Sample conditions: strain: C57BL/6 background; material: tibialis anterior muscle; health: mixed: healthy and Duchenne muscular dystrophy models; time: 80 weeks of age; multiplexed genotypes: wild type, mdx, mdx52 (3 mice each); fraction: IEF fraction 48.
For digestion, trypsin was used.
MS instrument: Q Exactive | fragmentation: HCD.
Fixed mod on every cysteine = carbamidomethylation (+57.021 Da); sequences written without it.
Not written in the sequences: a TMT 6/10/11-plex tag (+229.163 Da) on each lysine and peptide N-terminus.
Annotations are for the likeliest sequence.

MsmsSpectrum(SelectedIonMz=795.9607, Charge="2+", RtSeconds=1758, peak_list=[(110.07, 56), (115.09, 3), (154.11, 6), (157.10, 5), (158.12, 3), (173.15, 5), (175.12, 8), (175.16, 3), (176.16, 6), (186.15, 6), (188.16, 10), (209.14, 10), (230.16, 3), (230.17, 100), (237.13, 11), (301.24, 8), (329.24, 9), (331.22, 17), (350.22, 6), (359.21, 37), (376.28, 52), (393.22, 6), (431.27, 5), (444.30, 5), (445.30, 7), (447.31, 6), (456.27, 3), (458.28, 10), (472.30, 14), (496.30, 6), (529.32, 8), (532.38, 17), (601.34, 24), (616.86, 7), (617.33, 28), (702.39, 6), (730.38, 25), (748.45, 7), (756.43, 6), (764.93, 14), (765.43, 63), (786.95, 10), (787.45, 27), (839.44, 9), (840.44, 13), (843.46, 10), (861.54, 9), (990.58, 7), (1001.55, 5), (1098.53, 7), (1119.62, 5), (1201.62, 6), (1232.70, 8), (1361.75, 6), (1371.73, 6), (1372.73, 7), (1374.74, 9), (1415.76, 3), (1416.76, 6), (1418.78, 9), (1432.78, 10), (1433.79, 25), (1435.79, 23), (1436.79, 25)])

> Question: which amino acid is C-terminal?
Arginine, i.e. R.

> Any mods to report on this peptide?
None to report.

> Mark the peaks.
175.12 = y(1) +R | 748.45 = y(4) +KSE | 861.54 = y(5) +L | 431.27 = y(5)^2+ | 990.58 = y(6) +E | 1119.62 = y(7) +E | 1232.70 = y(8) +I | 616.86 = y(8)^2+ | 359.21 = b(1) +E | 472.30 = b(2) +I | 601.34 = b(3) +E | 730.38 = b(4) +E | 843.46 = b(5) +L | 331.22 = a(1) | 444.30 = a(2) | 702.39 = a(4) | 786.95 = p-H2O^2+ | 787.45 = p-NH3^2+ | 230.17 = whole tag

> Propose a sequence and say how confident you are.
1) EIEELKSER | 0.99

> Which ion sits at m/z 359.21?
What appears at m/z 359.21 is b(1), namely the first residue (E), charge 1+.

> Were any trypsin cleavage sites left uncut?
Yes; the enzyme missed 1, after K6.